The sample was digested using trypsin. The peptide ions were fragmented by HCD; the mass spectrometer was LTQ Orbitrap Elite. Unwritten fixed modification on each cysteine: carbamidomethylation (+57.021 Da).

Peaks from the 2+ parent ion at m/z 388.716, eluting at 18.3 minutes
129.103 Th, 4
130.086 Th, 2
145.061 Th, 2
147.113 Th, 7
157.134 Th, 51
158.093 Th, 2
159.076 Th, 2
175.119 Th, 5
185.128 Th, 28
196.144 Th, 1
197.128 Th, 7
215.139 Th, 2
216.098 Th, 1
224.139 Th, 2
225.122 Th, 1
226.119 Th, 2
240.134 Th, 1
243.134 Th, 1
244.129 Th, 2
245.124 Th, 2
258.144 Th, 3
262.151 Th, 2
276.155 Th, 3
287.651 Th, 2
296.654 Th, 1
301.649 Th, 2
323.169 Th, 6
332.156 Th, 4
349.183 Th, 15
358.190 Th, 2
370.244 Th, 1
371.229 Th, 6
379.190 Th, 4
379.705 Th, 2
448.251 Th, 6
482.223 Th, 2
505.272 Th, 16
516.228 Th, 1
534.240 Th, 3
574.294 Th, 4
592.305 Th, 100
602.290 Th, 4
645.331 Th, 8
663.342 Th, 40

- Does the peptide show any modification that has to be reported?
  None.

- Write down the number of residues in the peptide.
  Length: 8 residues.

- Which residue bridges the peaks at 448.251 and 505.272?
  The gap comes to 57.021. The residue that fits is glycine (G), residue mass 57.021.

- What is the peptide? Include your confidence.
  LASGVSSR
How sure: very high
Other contenders: none

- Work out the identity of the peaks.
  145.061  internal SG
157.134  a2
158.093  y1-NH3
159.076  internal AS
175.119  y1
185.128  b2
216.098  internal ASG
226.119  internal SGV-H2O
244.129  internal SGV
245.124  y2-NH3
262.151  y2
287.651  y6-H2O^2
296.654  y6^2
323.169  y7-H2O^2
332.156  y3-NH3
349.183  y3
448.251  y4
505.272  y5
574.294  y6-H2O
592.305  y6
645.331  y7-H2O
663.342  y7

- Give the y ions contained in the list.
  y1, y2, y3, y4, y5, y6 and y7.

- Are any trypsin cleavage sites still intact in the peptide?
  It has none.

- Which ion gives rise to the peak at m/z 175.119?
  That peak, m/z 175.119, is y1: the last residue (R), charge 1+.

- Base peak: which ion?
  At m/z 592.305: y6, corresponding to the last 6 residues (SGVSSR), charge 1+.